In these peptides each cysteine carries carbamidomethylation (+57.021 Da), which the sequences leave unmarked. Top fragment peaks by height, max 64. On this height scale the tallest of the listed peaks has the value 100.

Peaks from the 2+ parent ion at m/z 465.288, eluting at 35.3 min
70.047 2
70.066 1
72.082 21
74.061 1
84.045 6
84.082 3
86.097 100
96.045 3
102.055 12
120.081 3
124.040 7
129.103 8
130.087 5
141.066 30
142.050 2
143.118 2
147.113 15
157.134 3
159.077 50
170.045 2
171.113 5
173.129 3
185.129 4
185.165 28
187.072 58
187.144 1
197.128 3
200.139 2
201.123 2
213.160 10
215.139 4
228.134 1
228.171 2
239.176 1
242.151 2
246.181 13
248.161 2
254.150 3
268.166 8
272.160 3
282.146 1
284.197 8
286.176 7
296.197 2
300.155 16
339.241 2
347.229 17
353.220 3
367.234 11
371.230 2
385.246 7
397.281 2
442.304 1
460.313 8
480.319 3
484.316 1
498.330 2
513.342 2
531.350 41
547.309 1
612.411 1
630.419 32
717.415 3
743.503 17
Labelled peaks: 72.08 -> imm V; 74.06 -> imm T; 84.05 -> imm E-18; 84.08 -> imm K-17; 86.10 -> imm L/I; 102.06 -> imm E; 129.10 -> y1-18; 130.09 -> y1-17; 143.12 -> internal VA-28; 147.11 -> y1; 157.13 -> internal AL-28; 159.08 -> a2; 171.11 -> internal VA; 173.13 -> internal TV-28; 185.13 -> internal AL; 185.17 -> internal LV-28; 187.07 -> b2; 187.14 -> internal LT-28; 197.13 -> internal LT-18; 201.12 -> internal TV; 213.16 -> internal LV; 215.14 -> internal LT; 228.17 -> y2-18; 246.18 -> y2; 268.17 -> internal ALT-18; 272.16 -> a3; 282.15 -> b3-18; 284.20 -> internal LVA; 286.18 -> internal ALT; 300.16 -> b3; 347.23 -> y3; 385.25 -> internal VALT; 397.28 -> internal LVAL; 442.30 -> y4-18; 460.31 -> y4; 513.34 -> y5-18; 531.35 -> y5; 612.41 -> y6-18; 630.42 -> y6; 743.50 -> y7
Proposed sequence: GELVALTVK
Reliability: 0.99
PTMs: none | Formula: C42H76N10O13 | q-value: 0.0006 | Stretches of unproven order: G1-E2

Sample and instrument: Apparently 1 µg total protein injected on a Q Exactive with a 12 cm column at room temperature; acetic acid may have been used in extraction. Proteolysis: trypsin. For these spectra the fragmentation method was HCD.